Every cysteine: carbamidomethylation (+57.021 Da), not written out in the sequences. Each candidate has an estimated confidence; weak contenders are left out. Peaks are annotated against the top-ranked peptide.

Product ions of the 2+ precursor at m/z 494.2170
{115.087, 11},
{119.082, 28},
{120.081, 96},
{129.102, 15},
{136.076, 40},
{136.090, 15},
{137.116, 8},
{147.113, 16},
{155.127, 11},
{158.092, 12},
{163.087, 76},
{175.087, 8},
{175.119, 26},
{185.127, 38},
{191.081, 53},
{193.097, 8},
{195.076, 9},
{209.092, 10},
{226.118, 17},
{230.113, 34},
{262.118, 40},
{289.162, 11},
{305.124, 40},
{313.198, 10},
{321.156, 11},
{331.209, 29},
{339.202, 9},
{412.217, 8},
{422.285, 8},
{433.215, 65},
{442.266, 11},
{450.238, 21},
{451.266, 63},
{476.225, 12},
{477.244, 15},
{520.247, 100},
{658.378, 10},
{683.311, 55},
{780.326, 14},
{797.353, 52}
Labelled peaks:
- y1 +R, 175.119
- y3 +GG, 289.162
- y5 +GS, 433.215
- y6 +S, 520.247
- y7 +Y, 683.311
- y8 +N, 797.353
- b1 +[+43.0058]-F, 191.081
- b2 +N, 305.124
- y1-17, 158.092
- y8-17, 780.326
- a1, 163.087
- Imm-F, 120.081
- Imm-Y, 136.076
Possible identities:
#1 [+43.0058]-FNYSGSGGR (0.99)
Theoretical neutral mass: 986.4206 Da; Backbone bonds with an ion: 6 of 8; Source protein: Interleukin enhancer-binding factor 3 (ILF3, Q12906); Species: Homo sapiens; Order not fixed by the main ion series: G5-S6

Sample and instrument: Sample species: Homo sapiens. The sample: material: cells; strain: 143B.TK- and its rho0 derivative (mixed); method: SILAC labelling, Q Exactive; silac mix: rho0 cells versus parental 143B.TK- cells. enzyme=trypsin. MS2 fragmentation method: HCD.